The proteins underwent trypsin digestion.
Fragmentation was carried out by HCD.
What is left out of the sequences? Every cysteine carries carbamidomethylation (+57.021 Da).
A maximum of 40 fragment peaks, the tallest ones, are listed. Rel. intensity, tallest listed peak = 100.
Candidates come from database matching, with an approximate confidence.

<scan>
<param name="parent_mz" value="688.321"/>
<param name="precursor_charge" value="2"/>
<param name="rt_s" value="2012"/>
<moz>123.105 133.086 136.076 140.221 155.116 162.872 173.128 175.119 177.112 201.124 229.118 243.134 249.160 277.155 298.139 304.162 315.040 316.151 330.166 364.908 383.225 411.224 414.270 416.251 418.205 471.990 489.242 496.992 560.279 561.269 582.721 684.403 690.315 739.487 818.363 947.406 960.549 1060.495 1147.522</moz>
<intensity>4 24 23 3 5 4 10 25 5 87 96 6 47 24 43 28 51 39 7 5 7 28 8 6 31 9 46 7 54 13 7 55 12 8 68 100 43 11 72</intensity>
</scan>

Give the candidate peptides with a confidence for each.
VESLEQ(deam)EAANER - 95%

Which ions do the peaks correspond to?
y1 at 175.12, a2 at 201.12, b2 at 229.12, int. LE at 243.13, b3-H2O at 298.14, y2 at 304.16, b3 at 316.15, int. ESL at 330.17, b4-H2O at 411.22, y3 at 418.21, y4 at 489.24, y5 at 560.28, y7 at 818.36, y8 at 947.41, y9 at 1060.50, y10 at 1147.52

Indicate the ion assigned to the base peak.
m/z 947.406 represents y8, namely the last 8 residues (EQEAANER), charge 1+.

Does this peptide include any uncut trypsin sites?
No site was missed.